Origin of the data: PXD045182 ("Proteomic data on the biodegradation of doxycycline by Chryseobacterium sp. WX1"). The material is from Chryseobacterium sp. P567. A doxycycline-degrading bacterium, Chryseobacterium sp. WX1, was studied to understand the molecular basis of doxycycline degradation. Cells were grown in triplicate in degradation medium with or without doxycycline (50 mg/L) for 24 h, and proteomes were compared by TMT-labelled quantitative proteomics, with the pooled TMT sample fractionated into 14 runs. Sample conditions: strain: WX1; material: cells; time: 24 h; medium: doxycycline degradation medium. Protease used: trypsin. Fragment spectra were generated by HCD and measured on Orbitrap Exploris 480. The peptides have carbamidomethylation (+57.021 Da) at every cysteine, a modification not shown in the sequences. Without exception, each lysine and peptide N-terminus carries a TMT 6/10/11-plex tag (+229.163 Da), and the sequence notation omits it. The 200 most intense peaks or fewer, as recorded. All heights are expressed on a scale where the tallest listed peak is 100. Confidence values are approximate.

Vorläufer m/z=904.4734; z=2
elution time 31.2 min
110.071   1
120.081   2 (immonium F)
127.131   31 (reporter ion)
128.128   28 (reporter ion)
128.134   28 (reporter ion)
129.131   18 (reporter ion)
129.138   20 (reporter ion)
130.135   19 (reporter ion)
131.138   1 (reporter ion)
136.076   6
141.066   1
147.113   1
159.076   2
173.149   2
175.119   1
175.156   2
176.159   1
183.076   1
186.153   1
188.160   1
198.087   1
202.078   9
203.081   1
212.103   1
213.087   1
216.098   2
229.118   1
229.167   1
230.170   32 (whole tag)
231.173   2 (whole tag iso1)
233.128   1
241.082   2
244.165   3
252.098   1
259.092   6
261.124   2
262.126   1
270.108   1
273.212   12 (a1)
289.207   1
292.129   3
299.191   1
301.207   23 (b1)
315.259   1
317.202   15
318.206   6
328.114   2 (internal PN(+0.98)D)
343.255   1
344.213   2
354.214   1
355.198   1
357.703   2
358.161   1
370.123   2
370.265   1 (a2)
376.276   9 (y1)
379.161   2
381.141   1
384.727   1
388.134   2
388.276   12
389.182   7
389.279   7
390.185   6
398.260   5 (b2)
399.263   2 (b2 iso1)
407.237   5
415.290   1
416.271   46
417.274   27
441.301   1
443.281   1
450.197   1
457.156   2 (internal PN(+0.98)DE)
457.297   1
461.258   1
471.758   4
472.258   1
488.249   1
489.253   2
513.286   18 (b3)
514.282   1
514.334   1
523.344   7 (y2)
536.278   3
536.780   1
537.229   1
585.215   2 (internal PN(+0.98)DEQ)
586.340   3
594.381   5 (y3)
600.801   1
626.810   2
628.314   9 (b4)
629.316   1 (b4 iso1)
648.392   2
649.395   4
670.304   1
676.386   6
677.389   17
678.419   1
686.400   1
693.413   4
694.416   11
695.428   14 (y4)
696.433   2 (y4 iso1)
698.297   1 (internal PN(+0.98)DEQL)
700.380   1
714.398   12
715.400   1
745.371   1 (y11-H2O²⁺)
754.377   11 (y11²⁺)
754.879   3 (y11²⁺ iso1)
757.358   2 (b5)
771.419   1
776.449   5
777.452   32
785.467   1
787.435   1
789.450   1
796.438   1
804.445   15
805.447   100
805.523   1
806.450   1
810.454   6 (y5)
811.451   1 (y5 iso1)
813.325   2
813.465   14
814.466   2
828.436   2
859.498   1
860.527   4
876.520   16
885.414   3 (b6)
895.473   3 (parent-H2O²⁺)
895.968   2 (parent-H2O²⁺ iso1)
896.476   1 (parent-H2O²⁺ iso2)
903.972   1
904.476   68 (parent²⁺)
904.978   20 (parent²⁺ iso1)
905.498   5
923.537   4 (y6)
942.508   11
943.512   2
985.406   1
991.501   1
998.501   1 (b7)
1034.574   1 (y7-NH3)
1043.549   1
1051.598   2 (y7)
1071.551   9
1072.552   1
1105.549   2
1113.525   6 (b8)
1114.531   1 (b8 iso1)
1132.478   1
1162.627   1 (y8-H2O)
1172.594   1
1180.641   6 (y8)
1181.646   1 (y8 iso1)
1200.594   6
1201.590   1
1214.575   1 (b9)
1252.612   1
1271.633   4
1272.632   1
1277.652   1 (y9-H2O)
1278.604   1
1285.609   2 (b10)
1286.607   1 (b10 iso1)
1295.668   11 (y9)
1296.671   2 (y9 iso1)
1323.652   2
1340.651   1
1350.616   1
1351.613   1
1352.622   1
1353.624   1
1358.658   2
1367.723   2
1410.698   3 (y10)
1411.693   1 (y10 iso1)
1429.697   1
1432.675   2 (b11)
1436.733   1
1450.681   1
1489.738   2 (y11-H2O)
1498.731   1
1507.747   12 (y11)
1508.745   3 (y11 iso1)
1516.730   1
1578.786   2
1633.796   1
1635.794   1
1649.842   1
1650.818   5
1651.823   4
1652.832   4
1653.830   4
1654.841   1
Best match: APN(+0.98)DEQLDTAFK (almost certain)
PTMs: deamidation on N3; Formula: C74[13C]8H128N16[15N]2O27; Calculated monoisotopic mass: 1806.9405 Da; Precursor error: -4.6 ppm; Bonds covered: 11 of 11; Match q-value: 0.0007